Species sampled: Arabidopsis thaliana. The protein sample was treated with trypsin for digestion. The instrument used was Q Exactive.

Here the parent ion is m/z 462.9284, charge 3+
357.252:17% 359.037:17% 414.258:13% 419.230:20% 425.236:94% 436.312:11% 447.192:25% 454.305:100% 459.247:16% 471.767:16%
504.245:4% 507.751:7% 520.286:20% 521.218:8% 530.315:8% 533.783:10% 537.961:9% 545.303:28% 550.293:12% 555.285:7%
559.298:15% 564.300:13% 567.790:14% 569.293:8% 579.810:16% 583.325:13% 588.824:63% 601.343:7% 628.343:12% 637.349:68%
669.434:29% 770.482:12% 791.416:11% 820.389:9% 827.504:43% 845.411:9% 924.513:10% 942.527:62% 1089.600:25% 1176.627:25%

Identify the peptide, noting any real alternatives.
LPSFDGTSKPPLK
Probability: 0.99

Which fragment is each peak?
* 357.252 = y3
* 414.258 = y8²⁺
* 425.236 = y12³⁺
* 447.192 = int. PSFD
* 454.305 = y4
* 471.767 = y9²⁺
* 545.303 = y10²⁺
* 555.285 = b11-H2O²⁺
* 564.300 = b11²⁺
* 579.810 = y11-H2O²⁺
* 588.824 = y11²⁺
* 628.343 = y12-H2O²⁺
* 637.349 = y12²⁺
* 669.434 = y6
* 770.482 = y7
* 827.504 = y8
* 924.513 = y9-H2O
* 942.527 = y9
* 1089.600 = y10
* 1176.627 = y11